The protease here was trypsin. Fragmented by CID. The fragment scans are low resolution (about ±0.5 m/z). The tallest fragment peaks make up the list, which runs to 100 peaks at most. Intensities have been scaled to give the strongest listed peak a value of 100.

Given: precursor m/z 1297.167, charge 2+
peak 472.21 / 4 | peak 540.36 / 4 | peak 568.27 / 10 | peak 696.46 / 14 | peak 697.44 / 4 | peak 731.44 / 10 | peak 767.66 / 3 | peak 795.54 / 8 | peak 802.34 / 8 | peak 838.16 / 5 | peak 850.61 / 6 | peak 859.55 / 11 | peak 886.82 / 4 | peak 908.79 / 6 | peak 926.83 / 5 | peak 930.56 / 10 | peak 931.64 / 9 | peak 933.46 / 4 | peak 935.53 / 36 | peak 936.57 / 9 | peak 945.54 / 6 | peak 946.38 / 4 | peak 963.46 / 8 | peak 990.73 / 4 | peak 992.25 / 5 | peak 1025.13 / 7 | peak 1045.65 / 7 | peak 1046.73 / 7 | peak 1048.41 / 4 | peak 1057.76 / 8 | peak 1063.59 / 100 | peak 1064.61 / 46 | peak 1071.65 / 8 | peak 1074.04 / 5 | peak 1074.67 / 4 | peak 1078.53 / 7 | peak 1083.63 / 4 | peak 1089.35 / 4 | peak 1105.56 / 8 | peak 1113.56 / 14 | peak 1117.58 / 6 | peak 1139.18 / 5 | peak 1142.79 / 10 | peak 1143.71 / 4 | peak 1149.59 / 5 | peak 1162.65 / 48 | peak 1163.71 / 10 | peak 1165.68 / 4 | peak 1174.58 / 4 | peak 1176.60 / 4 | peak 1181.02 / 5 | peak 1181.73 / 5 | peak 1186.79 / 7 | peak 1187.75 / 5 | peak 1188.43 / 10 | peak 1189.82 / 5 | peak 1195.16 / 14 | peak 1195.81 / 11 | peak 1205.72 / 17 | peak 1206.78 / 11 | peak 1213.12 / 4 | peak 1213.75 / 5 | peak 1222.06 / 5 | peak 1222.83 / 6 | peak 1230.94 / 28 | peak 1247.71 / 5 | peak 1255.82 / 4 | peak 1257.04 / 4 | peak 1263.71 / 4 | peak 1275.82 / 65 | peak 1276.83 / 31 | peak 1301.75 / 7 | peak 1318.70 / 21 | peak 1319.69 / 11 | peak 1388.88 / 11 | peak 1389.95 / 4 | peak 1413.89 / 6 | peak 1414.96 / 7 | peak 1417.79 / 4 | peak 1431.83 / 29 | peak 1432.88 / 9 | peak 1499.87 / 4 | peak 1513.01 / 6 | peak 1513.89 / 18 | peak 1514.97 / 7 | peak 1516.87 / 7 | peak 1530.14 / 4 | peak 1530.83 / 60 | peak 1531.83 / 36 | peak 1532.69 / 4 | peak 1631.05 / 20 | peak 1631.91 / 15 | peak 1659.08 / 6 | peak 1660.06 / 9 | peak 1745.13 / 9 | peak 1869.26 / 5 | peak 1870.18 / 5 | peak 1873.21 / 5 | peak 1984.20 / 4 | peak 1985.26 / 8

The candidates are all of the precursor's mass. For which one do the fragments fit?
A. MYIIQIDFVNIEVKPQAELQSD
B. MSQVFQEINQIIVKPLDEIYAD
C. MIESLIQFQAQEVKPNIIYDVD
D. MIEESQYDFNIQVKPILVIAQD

Choice B (MSQVFQEINQIIVKPLDEIYAD). Series b and y, matched ions: 2 for A, 24 for B, 4 for C and 6 for D.

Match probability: 99%
Peaks accounted for:
y9 1063.59
y11 1275.82
b13 1530.83
y10 1162.65
y9 13C 1064.61
b13 13C 1531.83
y8 935.53
y11 13C 1276.83
b12 1431.83
b21^2+ 1230.94
b11 1318.70
y14 1631.05
b13-NH3 1513.89
b10 1205.72
y14 13C 1631.91
b20^2+ 1195.16
b11 13C 1319.69
b10 13C 1206.78
y12 1388.88
y20^2+ 1188.43
y10 13C 1163.71
y8 13C 936.57
b12 13C 1432.88
b8 963.46
y9-H2O 1045.65
b11-NH3 1301.75
b13-NH3 13C 1514.97
y13 1516.87
b8-H2O 945.54
b13-H2O 1513.01
b7 850.61
b12-H2O 1413.89
b14 1659.08
y16 1873.21
b16 1869.26
b16 13C 1870.18
y18^2+ 1074.67
y13-NH3 1499.87
y12 13C 1389.95
b8-H2O 13C 946.38